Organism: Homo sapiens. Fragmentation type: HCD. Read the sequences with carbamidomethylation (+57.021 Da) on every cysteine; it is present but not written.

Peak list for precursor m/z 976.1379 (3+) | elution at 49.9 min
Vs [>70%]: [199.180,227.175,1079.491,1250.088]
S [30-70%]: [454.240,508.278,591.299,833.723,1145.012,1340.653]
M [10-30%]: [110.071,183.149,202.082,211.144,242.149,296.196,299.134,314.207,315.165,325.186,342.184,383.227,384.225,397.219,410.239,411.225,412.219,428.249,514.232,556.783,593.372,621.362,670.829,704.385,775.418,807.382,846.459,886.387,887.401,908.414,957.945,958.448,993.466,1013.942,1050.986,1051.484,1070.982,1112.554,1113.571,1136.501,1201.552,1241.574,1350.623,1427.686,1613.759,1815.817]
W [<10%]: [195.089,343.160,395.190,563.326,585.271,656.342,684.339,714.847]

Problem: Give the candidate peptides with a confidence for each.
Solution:
1) LLSNPLMGDAVSDWSPMHEAAIHGHQL (99%)

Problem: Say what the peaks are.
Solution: y3 397.219, y4 454.240, y5 591.299, y6 704.385, y7 775.418, y8 846.459, y10 1112.554, y10(2+) 556.783, y12 1340.653, y12(2+) 670.829, y13 1427.686, y14 1613.759, y14(2+) 807.382, y16 1815.817, y16(2+) 908.414, y17(2+) 957.945, y18(2+) 993.466, y19(2+) 1050.986, y20(2+) 1079.491, y21(2+) 1145.012, y22(2+) 1201.552, y23(2+) 1250.088, y25(2+) 1350.623, b2 227.175, b3 314.207, b4 428.249, y2-H2O 242.149, y20-NH3(2+) 1070.982, y21-NH3(2+) 1136.501, y23-NH3(2+) 1241.574, b3-H2O 296.196, b4-H2O 410.239, b4-NH3 411.225, b5-NH3 508.278, b6-NH3 621.362, a2 199.180, int PL-CO 183.149, int HG 195.089, int SN 202.082, int PL 211.144, int SNP 299.134, int LSN 315.165, int NPL 325.186, int PLM 342.184, int GDAV 343.160, int LSNP 412.219, int PLMGD 514.232, int PLMGDA 585.271, imm H 110.071, y17(2+) isotope 958.448, y19(2+) isotope 1051.484

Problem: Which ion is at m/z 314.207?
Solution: Ion b3 is the peak at m/z 314.207: the first 3 residues (LLS), charge 1+.

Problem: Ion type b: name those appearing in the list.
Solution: b2, b3 and b4.